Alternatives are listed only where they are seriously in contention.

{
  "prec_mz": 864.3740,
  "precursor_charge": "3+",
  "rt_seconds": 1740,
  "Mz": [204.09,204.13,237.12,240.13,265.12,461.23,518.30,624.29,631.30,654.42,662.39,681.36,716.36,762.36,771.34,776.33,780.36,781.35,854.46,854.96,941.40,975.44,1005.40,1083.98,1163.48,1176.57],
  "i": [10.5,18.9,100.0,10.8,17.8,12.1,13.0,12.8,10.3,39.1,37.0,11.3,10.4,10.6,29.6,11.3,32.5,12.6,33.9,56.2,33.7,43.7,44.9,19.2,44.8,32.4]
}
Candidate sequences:
1. KELFYKADGESC[Carbamidomethyl]SASM[Oxidation]M[Oxidation]YQEGK (0.90)
Mods: carbamidomethylation on C12, oxidation on M16 and oxidation on M17
Elemental formula: C109H167N27O40S3
Matched intensity: 33%
Bonds covered: 8 of 21
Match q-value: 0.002
Protein's organism: Homo sapiens
Precursor neutral mass: 2590.100 Da
Order taken from the database: K1-F4, K6-C12, S13-A14, S15-M16, Q19-E20, G21-K22
Peaks accounted for:
mz,ion
204.13,y2
240.13,b2-H2O
461.23,y4
518.30,b4
624.29,y5
681.36,b5
771.34,y6
941.40,y8-CH4SO
1005.40,y8
1163.48,y10

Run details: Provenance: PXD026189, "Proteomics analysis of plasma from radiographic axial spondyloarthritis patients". Organism of origin: Homo sapiens. Plasma proteomics of biologic-naive axial spondyloarthritis patients before and during treatment with the TNF inhibitor adalimumab, sampled at baseline, day 3-5, week 2 and week 14. Patients were classified as responders or non-responders by ASAS20 at week 14 to find markers of treatment effect and response. Sample details: material: depleted plasma; treatment: adalimumab; clinical group: axial spondyloarthritis, non-responder. Digestion protease: trypsin. Instrument used: Q Exactive HF.